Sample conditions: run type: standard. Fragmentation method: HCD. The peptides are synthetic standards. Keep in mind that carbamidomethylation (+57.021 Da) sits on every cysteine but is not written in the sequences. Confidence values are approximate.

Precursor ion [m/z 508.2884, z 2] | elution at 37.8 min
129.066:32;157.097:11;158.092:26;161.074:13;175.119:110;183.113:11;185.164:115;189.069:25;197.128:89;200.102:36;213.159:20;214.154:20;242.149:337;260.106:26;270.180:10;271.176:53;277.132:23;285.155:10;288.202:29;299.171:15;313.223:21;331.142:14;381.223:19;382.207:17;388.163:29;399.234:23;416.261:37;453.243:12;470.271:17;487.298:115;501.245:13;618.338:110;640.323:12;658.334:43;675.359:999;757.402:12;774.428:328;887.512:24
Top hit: GALVGMAQLR, probability 99%
PTMs: none
Calculated monoisotopic mass: 1014.5644 Da
Order taken from the database: G1-A2
Peak annotations: 675.359 = y6, 242.149 = b3, 774.428 = y7, 185.164 = LV-CO internal, 487.298 = y4, 175.119 = y1, 618.338 = y5, 271.176 = y2-NH3, 658.334 = y6-NH3, 416.261 = y3, 200.102 = AQ internal, 129.066 = b2, 388.163 = GMAQ internal, 288.202 = y2, 260.106 = GMA internal, 158.092 = y1-NH3, 189.069 = GM internal, 887.512 = y8, 399.234 = y3-NH3, 213.159 = LV internal, 214.154 = a3, 470.271 = y4-NH3, 331.142 = MAQ internal, 161.074 = GM-CO internal, 757.402 = y7-NH3, 157.097 = VG internal, 270.180 = LVG internal